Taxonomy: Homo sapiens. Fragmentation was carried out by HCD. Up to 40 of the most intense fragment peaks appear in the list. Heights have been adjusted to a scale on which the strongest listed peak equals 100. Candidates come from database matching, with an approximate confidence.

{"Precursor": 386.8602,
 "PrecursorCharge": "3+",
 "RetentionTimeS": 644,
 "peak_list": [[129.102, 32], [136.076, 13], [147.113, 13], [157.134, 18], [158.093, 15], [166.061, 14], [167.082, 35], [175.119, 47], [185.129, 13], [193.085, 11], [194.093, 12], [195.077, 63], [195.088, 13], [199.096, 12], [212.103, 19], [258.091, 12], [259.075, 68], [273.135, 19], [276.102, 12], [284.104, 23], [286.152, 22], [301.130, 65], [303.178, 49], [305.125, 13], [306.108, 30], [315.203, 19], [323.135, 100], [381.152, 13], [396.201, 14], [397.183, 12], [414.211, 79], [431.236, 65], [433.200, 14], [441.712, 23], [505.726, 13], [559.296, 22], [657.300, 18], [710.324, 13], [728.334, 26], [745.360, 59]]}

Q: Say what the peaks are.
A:
immonium Y	136.076
y1-NH3	158.093
y1	175.119
internal-HG	195.088
internal-YH-CO	273.135
y2-NH3	286.152
internal-YH	301.130
y2	303.178
internal-HGEG	381.152
b3-H2O	396.201
b3	414.211
y3	431.236
y8-NH3^2	433.200
y8^2	441.712
y5	559.296
b6	657.300
b7-H2O	710.324
b7	728.334
y7	745.360

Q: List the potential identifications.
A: LYHGEGAQQR [confident]

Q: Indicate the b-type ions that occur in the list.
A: b3, b6 and b7.

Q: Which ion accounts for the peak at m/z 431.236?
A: For m/z 431.236, the assignment is y3: the last 3 residues (QQR), charge 1+.

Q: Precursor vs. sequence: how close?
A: From the calculated m/z, 386.8599, an error of +0.9 ppm follows.

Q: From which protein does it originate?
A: Exportin-1 (XPO1, O14980), residues 35 to 44.